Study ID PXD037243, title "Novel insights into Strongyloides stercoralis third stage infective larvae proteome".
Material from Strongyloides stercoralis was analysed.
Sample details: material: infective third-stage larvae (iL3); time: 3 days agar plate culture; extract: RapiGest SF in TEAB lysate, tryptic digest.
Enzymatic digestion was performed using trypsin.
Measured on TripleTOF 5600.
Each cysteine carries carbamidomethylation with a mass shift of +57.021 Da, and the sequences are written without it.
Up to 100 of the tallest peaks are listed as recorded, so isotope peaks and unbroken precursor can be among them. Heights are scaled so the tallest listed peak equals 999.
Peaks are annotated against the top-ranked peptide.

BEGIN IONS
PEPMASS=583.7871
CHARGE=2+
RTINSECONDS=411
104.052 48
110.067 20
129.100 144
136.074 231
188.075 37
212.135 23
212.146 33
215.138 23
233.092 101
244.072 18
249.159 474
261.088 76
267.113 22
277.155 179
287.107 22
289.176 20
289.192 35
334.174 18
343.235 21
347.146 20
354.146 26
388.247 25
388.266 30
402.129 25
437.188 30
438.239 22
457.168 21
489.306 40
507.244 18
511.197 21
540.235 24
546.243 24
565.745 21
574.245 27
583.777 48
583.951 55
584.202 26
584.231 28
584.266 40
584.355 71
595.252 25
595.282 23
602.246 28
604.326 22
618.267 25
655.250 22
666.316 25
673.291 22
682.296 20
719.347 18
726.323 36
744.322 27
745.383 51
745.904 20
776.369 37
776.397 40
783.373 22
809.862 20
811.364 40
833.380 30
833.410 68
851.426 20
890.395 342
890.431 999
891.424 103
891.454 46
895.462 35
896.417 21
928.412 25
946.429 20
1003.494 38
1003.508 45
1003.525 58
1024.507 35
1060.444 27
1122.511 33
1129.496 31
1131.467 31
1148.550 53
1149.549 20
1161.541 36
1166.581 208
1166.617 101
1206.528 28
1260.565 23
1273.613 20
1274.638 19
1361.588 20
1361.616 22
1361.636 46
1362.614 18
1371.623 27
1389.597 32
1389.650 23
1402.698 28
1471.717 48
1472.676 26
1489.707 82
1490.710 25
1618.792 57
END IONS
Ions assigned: {"289.192": "y3 +AAK", "489.306": "y5 +TV", "604.326": "y6 +D", "719.347": "y7 +D", "776.369": "y8 +G", "833.410": "y9 +G", "890.431": "y10 +G", "1003.508": "y11 +L", "277.155": "b2 +YL", "334.174": "b3 +G", "249.159": "a2", "136.074": "imm Y"}
Peptide matches:
1. YLGGGDDTVAAK - 0.99
Modified residues: none | Formula: C50H79N13O19 | Monoisotopic mass: 1165.5615 Da | Precursor error: -1.6 ppm | Matched intensity: 38% | Cleavages seen: 8 of 11 | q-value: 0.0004 | From protein: Glutaredoxin domain-containing protein (A0A0K0E942) | Protein's organism: Strongyloides stercoralis | Order not shown by the fragments: T8-V9, A10-K12